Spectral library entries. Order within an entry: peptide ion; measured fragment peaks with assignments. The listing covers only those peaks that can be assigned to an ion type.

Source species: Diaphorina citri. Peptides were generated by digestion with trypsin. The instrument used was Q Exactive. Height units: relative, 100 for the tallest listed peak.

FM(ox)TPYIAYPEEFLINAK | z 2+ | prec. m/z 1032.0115
(147.1124 14) = y1
(199.1077 12) = int(TP)
(218.1492 12) = y2
(227.1025 18) = int(PE)
(231.1128 18) = b2-CH4SO
(233.1284 27) = int(PY-CO)
(261.1229 42) = int(PY)
(295.1112 71) = b2
(332.1609 30) = b3-CH4SO
(332.1879 24) = y3
(344.1603 19) = int(TPY-H2O)
(356.1447 22) = int(PEE)
(362.1712 14) = int(TPY)
(374.2059 23) = int(PYI)
(378.1481 20) = b3-H2O
(396.1586 51) = b3
(445.2432 17) = int(PYIA)
(503.2106 9) = int(PEEF)
(558.3669 13) = y5
(608.3083 13) = int(PYIAY)
(616.2975 20) = int(PEEFL)
(729.3809 12) = int(PEEFLI)
(751.3557 10) = b6-H2O
(822.3953 12) = b7-H2O
(876.4571 11) = y15-NH3²⁺
(1043.5454 10) = y9-NH3
(1060.5670 100) = y9
(1223.6365 44) = y10
(1294.6688 59) = y11
(1407.7635 24) = y12
(1667.8712 44) = y14
P(correct): 99%

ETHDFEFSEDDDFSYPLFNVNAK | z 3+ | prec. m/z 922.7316
(211.1435 14) = int(PL)
(217.0815 7) = int(SE)
(231.0610 8) = int(DD)
(235.1077 9) = int(FS)
(315.1677 7) = y3-NH3
(332.1920 16) = y3
(346.0877 8) = int(DDD)
(431.2619 11) = y4
(451.7570 22) = y8²⁺
(465.1692 11) = b4-H2O
(472.2554 13) = int(PLFN)
(483.1859 9) = b4
(545.3046 17) = y5
(571.3236 12) = int(PLFNV)
(630.2524 11) = b5
(692.3729 25) = y6
(759.2854 14) = b6
(805.4564 11) = y7
(885.4802 7) = y8-NH3
(902.5087 100) = y8
(906.3618 13) = b7
(993.3986 7) = b8
(994.4053 8) = b8 iso1
(1065.5688 10) = y9
(1152.6050 15) = y10
(1467.5107 8) = b12
(1683.5931 8) = b14-H2O
P(correct): 99%